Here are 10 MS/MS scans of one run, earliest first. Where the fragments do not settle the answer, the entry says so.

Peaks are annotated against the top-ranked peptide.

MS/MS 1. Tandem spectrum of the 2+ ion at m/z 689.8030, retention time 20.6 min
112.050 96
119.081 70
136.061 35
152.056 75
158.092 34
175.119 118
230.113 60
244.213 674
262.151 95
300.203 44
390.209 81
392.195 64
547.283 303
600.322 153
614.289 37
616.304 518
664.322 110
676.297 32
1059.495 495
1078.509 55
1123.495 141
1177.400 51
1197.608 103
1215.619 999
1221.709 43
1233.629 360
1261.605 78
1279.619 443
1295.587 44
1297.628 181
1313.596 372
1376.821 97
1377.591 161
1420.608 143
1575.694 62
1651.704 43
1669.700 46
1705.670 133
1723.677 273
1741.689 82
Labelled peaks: none made
Best candidate: no reliable match
Precursor neutral mass: 1377.591 Da

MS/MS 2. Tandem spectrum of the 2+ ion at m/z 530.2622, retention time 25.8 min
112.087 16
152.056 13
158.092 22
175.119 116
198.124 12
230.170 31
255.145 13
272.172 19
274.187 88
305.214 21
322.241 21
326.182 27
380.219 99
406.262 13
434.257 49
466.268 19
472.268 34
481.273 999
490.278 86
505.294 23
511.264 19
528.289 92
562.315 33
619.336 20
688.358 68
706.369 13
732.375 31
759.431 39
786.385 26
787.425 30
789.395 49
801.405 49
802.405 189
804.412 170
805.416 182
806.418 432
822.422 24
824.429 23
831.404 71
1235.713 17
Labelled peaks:
y1 +R	175.119
y2 +V	274.187
b1 +(tmtpro)-E	434.257
b2 +A	505.294
b3 +G	562.315
b4 +G	619.336
y1-NH3	158.092
y6-H3PO4	528.289
b5-H3PO4	688.358
b6-H3PO4	787.425
a1	406.262
p-H3PO4 2+	481.273
imm(R-NH3)	112.087
tag ion	305.214
Best candidate: (tmtpro)-EAGGS(ph)VR [0.95]
Molecular formula: C34[13C]7H72N11[15N]2O17P; Cleavages seen: 6 of 6; Source protein: RRP15-like protein (Rrp15, Q9CYX7); Precursor neutral mass: 1058.510 Da

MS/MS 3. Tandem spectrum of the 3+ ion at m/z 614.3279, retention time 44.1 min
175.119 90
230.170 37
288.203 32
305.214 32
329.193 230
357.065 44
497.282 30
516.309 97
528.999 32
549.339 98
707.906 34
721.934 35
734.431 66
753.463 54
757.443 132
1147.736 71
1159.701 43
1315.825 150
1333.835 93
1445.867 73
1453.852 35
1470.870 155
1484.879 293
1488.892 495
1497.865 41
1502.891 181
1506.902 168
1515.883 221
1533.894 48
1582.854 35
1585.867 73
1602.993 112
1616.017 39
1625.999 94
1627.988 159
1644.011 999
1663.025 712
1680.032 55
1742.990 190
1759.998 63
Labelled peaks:
y1 +R	175.119
y3 +PG	329.193
y5-H3PO4	497.282
b7-H3PO4 2+	707.906
tag ion	305.214
Best candidate: (tmtpro)-K(tmtpro)SRVS(ph)VS(ph)PGR [0.45] or (tmtpro)-K(tmtpro)S(ph)RVSVS(ph)PGR [0.40]
Same sequence; the site is what is uncertain.
Source protein: Serine/arginine repetitive matrix protein 1 (Srrm1, Q52KI8); Precursor neutral mass: 1839.962 Da

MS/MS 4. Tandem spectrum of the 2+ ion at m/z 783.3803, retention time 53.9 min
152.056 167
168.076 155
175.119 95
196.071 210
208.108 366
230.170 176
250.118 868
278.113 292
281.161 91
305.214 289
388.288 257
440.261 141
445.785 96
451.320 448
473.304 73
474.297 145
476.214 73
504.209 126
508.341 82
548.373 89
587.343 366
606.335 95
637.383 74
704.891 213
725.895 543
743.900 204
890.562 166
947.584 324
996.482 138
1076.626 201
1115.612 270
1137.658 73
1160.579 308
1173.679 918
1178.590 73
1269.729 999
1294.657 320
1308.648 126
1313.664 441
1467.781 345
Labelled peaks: none made
Best candidate: not identified
Precursor neutral mass: 1564.746 Da

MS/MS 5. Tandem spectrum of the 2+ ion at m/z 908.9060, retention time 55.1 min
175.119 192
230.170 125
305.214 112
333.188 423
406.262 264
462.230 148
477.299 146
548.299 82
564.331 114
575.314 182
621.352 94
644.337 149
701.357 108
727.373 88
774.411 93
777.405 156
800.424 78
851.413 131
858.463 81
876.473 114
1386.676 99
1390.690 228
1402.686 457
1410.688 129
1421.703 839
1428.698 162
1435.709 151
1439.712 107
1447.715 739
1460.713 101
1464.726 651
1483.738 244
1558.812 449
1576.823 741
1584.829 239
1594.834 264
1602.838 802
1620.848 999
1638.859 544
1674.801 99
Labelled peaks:
y1 +R	175.119
y3 +GT	333.188
y4 +E	462.230
y5 +L	575.314
b1 +(tmtpro)-T	406.262
b2 +A	477.299
b3 +S	564.331
b4 +G	621.352
y6-H3PO4	644.337
b6-H3PO4	777.405
b7-H3PO4	876.473
tag ion	305.214
Best candidate: (tmtpro)-TASGS(ph)SVTS(ph)LEGTR [0.50] or (tmtpro)-TASGSS(ph)VTS(ph)LEGTR [0.35] or (tmtpro)-TASGSSVT(ph)S(ph)LEGTR [0.10]
Same sequence; the site is what is uncertain.
Source protein: Protein NDRG1 (Ndrg1, Q62433); Precursor neutral mass: 1815.797 Da

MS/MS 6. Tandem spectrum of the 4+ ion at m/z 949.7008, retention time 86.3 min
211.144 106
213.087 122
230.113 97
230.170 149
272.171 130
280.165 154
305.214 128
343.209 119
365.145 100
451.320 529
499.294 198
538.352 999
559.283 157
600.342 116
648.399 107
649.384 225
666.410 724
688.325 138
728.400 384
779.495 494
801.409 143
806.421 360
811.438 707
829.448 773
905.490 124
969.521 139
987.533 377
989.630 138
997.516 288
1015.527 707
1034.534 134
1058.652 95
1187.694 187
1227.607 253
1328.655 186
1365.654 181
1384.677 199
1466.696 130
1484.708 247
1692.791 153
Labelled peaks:
y1 +K(tmtpro)	451.320
y2 +S	538.352
y3 +Q	666.410
y4 +L	779.495
y6 +PL	989.630
b2 +(tmtpro)-GH	499.294
b3 +T	600.342
b4 +Q	728.400
b5 +T	829.448
b6 +W	1015.527
b8 +PD	1227.607
b9 +T	1328.655
y3-H2O	648.399
y3-NH3	649.384
y7-H3PO4	1058.652
y8-H3PO4	1187.694
b5-H2O	811.438
b6-H2O	997.516
b11-H3PO4	1484.708
a6	987.533
internal PL	211.144
internal PD	213.087
internal TQ	230.113
tag ion	305.214
Best candidate: (tmtpro)-GHTQTWPDTSS(ph)PEVM(ox)QTQVES(ph)PLLQSK(tmtpro) [0.70] or (tmtpro)-GHTQTWPDTS(ph)SPEVM(ox)QTQVES(ph)PLLQSK(tmtpro) [0.20]
Same sequence; the site is what is uncertain.
Source protein: Serine/arginine repetitive matrix protein 2 (Srrm2, Q8BTI8); Precursor neutral mass: 3794.774 Da

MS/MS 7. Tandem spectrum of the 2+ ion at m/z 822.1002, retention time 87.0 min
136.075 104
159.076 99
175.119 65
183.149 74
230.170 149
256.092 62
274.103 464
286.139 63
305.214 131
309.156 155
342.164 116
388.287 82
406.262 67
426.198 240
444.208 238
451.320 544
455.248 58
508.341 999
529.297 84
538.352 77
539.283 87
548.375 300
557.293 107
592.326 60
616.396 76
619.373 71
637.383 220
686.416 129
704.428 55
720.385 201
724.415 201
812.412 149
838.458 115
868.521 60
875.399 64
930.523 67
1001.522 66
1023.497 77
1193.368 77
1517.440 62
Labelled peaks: none made
Best candidate: no reliable match
Precursor neutral mass: 1642.186 Da

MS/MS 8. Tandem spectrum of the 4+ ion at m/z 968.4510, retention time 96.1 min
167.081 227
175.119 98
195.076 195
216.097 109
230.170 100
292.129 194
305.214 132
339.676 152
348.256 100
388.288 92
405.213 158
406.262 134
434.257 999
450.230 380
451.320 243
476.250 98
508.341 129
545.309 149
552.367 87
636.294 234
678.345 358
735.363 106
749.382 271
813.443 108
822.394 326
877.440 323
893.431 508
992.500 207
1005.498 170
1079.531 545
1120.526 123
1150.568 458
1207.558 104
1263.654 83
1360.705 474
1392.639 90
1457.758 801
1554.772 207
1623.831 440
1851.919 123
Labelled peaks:
y1 +R	175.119
y4 +SST	450.230
y6 +AD	636.294
y7 +V	735.363
y8 +S	822.394
y9 +A	893.431
y10 +V	992.500
y11 +S	1079.531
y12 +A	1150.568
y13 +L	1263.654
y14 +P	1360.705
y15 +P	1457.758
b1 +(tmtpro)-E	434.257
b3 +PM(ox)	678.345
b4 +A	749.382
b5 +Q	877.440
b6 +Q	1005.498
b7 +D	1120.526
b8 +S	1207.558
b10 +GQ	1392.639
y17-H3PO4	1623.831
y19-H3PO4	1851.919
b5-CH4SO	813.443
a1	406.262
internal NT	216.097
tag ion	305.214
Best candidate: (tmtpro)-EPM(ox)AQQDSGQNTSVQPMPS(ph)PPLASVASVADSSTR [0.98]
Molecular formula: C150[13C]7H258N43[15N]2O62PS2; Cleavages seen: 20 of 33; Source protein: Death domain-associated protein 6 (Daxx, O35613); Precursor neutral mass: 3869.775 Da

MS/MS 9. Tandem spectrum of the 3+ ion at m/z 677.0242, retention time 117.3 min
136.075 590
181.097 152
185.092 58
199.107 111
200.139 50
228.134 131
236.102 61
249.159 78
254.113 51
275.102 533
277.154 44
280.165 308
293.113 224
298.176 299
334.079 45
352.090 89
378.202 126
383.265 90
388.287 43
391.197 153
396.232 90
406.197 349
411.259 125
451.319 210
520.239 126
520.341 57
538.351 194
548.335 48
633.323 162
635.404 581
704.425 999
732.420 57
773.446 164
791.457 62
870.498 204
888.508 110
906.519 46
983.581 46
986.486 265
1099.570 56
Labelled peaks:
y1 +K(tmtpro)	451.319
y2 +S	538.351
y3 +P	635.404
y6 +PSS(ph)	986.486
y7 +L	1099.570
b2 +(ac)-SY	293.113
b3 +I	406.197
b4 +N	520.239
b5 +L	633.323
y2-H2O	520.341
y4-H3PO4	704.425
y5-H3PO4	791.457
y5-H3PO4 2+	396.232
y6-H3PO4	888.508
b2-H2O	275.102
a3	378.202
internal PT-H2O	181.097
internal PS	185.092
internal PT	199.107
internal IN-CO	200.139
internal IN	228.134
internal YI-CO	249.159
internal YI	277.154
internal PTV-H2O	280.165
internal PTV	298.176
internal PSS(ph)-H2O	334.079
internal PSS(ph)	352.090
internal YIN	391.197
internal LPTV	411.259
imm(Y)	136.075
Best candidate: (ac)-SYINLPTVLPSS(ph)PSK(tmtpro) [0.95]
Molecular formula: C83[13C]7H147N18[15N]2O30P; Cleavages seen: 9 of 14; Source protein: Thymidine kinase, cytosolic (Tk1, P04184); Precursor neutral mass: 2028.051 Da

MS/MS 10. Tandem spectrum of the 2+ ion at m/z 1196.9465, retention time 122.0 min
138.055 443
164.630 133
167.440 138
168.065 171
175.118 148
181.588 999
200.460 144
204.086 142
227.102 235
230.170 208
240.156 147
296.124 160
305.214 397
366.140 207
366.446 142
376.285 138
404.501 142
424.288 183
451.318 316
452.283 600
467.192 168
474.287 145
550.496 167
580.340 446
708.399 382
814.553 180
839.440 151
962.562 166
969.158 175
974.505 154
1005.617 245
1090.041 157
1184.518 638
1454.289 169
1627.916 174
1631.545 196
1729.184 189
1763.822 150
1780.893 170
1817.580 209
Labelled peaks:
y1 +R	175.118
Best candidate: (ac)-M(ox)LDPSSSEEESDEGLEEES(ph)R [0.45]
Precursor neutral mass: 2391.878 Da

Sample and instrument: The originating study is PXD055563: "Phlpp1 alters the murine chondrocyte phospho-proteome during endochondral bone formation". Species sampled: Mus musculus. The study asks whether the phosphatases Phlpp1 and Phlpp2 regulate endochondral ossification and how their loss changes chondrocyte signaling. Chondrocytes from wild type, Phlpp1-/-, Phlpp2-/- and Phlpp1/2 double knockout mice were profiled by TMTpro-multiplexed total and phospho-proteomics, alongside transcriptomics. Sample conditions: material: chondrocytes; extract: phosphopeptide enriched (Fe-NTA); fraction: 03. Protein cleavage by trypsin. MS/MS acquired on Orbitrap Fusion Lumos.